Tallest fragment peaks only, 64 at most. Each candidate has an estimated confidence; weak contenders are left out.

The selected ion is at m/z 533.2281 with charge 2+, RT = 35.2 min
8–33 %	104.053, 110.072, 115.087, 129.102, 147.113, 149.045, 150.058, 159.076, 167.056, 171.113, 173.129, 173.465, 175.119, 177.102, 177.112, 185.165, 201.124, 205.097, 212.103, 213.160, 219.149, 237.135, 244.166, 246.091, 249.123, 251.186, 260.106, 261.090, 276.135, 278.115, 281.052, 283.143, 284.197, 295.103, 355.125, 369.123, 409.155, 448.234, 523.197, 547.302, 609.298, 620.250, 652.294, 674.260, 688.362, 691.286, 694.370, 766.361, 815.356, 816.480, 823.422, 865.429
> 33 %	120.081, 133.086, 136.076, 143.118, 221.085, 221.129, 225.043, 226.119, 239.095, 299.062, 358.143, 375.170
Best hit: MNYNPAPQM, 99%
Mods: none | Formula: C45H68N12O14S2 | Monoisotopic mass: 1064.4419 Da | Mass error: -0.3 ppm | Termini: one end was not made by the enzyme | Order not shown by the fragments: M1-N2
Fragment matches:
- y3, 375.170
- imm. Y, 136.076
- y3-NH3, 358.143
- y1, 150.058
- b4, 523.197
- b2, 246.091
- b6, 691.286
- b6-NH3, 674.260
- y2, 278.115
- NPA internal, 283.143
- imm. M, 104.053
- b5, 620.250
- y2-H2O, 260.106
- b3, 409.155
- y2-NH3, 261.090

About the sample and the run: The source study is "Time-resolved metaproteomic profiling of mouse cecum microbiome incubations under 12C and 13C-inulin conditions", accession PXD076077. Peptides were generated by digestion with trypsin. Acquisition: HCD on Orbitrap Fusion.